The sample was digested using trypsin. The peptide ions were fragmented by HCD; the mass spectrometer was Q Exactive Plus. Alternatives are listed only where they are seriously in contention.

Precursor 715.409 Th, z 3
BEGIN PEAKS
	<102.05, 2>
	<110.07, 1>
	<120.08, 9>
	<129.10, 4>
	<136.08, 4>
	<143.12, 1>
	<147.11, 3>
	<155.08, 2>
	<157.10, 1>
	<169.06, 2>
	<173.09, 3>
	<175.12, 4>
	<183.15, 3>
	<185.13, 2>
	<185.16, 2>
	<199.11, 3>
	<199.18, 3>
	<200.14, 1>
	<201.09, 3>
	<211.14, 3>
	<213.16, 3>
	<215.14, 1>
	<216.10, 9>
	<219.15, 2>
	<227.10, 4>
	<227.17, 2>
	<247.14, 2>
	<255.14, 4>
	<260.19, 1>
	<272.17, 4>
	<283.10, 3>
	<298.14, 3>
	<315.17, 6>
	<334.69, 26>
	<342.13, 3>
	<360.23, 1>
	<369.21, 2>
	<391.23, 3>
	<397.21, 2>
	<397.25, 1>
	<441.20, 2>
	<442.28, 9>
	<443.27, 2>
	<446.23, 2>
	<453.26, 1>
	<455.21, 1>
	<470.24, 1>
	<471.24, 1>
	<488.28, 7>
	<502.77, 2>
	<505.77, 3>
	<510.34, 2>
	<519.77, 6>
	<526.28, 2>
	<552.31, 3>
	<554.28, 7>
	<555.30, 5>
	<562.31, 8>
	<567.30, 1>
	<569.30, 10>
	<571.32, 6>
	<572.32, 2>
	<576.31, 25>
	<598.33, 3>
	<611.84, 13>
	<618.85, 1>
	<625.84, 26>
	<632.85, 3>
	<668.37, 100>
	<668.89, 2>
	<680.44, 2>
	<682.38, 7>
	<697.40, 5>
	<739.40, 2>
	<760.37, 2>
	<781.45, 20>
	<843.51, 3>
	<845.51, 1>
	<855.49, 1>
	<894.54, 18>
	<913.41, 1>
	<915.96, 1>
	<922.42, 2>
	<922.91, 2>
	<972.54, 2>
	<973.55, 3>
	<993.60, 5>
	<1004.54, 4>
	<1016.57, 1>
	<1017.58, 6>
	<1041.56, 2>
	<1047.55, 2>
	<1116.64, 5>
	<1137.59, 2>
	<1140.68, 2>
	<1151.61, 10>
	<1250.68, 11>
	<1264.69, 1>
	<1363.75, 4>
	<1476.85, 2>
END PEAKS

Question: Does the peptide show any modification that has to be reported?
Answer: The answer is no.

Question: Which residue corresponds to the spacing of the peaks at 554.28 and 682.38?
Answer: The gap amounts to 128.10; the matching residue is lysine (K) at residue mass 128.09.

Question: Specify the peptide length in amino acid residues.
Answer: Its length is 20 residues.

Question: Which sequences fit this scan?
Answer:
  LPEDVKGPPAFVIIPEAVPR (confident)

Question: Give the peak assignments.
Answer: [(175.12, "y1"), (272.17, "y2"), (442.28, "y4"), (571.32, "y5"), (668.37, "y6"), (334.69, "y6++"), (781.45, "y7"), (391.23, "y7++"), (894.54, "y8"), (993.60, "y9"), (1140.68, "y10"), (845.51, "y16++"), (211.14, "b2"), (455.21, "b4"), (554.28, "b5"), (682.38, "b6"), (739.40, "b7"), (1004.54, "b10"), (502.77, "b10++"), (1151.61, "b11"), (576.31, "b11++"), (1250.68, "b12"), (625.84, "b12++"), (1363.75, "b13"), (1476.85, "b14"), (255.14, "y2-NH3"), (567.30, "b11-H2O++"), (183.15, "a2"), (526.28, "a5"), (155.08, "internal GP"), (173.09, "internal EA-CO"), (185.16, "internal VI-CO"), (199.11, "internal PE-CO"), (199.18, "internal II-CO"), (201.09, "internal EA"), (213.16, "internal VI"), (227.10, "internal PE"), (227.17, "internal II"), (298.14, "internal PEA"), (342.13, "internal PED"), (360.23, "internal FVI"), (397.21, "internal PEAV"), (441.20, "internal PEDV"), (102.05, "E immonium"), (120.08, "F immonium")]

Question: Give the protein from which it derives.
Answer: Eukaryotic translation initiation factor 3 subunit C (AXG93_1247s1120, A0A176WN22), residues 480 to 499.